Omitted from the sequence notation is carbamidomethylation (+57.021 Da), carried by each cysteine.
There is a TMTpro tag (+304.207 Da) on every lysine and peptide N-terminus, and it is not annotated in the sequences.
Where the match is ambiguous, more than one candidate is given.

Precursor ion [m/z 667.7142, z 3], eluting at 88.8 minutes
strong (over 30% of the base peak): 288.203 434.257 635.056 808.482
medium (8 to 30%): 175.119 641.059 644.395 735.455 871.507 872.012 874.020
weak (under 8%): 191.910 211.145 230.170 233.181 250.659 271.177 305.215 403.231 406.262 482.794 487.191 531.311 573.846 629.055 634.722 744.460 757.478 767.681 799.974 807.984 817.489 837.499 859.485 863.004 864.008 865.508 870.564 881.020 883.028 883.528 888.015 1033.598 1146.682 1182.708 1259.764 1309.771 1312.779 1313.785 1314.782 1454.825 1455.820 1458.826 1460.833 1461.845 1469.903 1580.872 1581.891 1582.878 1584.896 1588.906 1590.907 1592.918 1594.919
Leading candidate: EPLILS[Phospho]KEDIR
Conf.: tentative, 50%
Runners-up: EPLIIS[Phospho]KEDIR [tentative, 50%]
Mass alone cannot separate the I and L versions.
Precursor neutral mass: 2000.121 Da
Marked peaks (top candidate): 175.12 = y1, 288.20 = y2, 403.23 = y3, 482.79 = y5^2, 434.26 = b1, 531.31 = b2, 644.40 = b3, 757.48 = b4, 870.56 = b5, 271.18 = y2-NH3, 1033.60 = y6-H3PO4, 1146.68 = y7-H3PO4, 573.85 = y7-H3PO4^2, 1259.76 = y8-H3PO4, 1469.90 = y10-H3PO4, 735.46 = y10-H3PO4^2, 1581.89 = b8-NH3, 808.48 = b9-H3PO4^2, 406.26 = a1, 635.06 = precursor-H3PO4^3, 211.15 = internal PL, 305.22 = whole tag

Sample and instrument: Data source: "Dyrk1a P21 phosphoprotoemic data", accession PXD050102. Species of origin: Mus musculus. Recorded for this sample: material: whole brain; time: postnatal day 21; extract: phosphopeptide immunoaffinity enrichment. Digestion enzyme: trypsin. Spectra were acquired by HCD fragmentation; the instrument was Orbitrap Fusion.